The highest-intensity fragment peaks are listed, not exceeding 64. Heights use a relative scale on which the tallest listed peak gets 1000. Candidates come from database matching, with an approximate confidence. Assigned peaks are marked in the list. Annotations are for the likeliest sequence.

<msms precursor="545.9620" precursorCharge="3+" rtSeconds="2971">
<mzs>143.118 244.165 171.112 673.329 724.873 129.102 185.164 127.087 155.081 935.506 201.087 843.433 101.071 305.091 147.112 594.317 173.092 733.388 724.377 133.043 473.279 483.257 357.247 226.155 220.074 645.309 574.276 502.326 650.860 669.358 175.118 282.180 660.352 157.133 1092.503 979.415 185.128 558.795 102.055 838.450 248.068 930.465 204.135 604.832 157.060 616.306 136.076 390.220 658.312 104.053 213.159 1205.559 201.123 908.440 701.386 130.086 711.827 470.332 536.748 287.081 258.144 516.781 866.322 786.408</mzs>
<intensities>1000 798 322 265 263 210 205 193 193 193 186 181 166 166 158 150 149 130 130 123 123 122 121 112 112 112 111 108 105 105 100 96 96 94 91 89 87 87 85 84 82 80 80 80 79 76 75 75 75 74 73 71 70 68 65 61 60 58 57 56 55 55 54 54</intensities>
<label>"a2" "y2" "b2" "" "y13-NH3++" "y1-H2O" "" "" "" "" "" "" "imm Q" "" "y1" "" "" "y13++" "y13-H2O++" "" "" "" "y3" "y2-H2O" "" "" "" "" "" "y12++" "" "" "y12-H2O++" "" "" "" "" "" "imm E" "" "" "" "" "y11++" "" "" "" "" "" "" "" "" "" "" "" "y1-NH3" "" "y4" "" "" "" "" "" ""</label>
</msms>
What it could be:
1. AVQESGHNTEIILPK	99%
Modifications: none | Calculated mass: 1634.8628 Da | Error: +0.8 ppm | Share of listed intensity explained: 44% | Bond coverage: 7 of 14 | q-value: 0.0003 | Order taken from the database: A1-V2, S5-I11
Probable co-eluting peptide: C[Carbamidomethyl]SGLGPEWGK, charge 2, m/z 545.75; its peaks: y2 204.135, b2 248.068, b3 305.091, y5 616.306, y6 673.329, y7 786.408, y8 843.433, y9 930.465

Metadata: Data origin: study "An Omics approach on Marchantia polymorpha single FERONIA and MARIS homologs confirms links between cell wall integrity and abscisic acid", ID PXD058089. Source species: Marchantia polymorpha. The sample: run type: fraction series; material: thallus with rhizoids; pooled conditions: Tak-1, Tak-2, Mpfer-1, Mpmri-1; extract: strong cation exchange fractionation; fraction: SCX fraction 6. Digestion of the proteins employed trypsin. Instrument: Q Exactive Plus; fragmentation: HCD.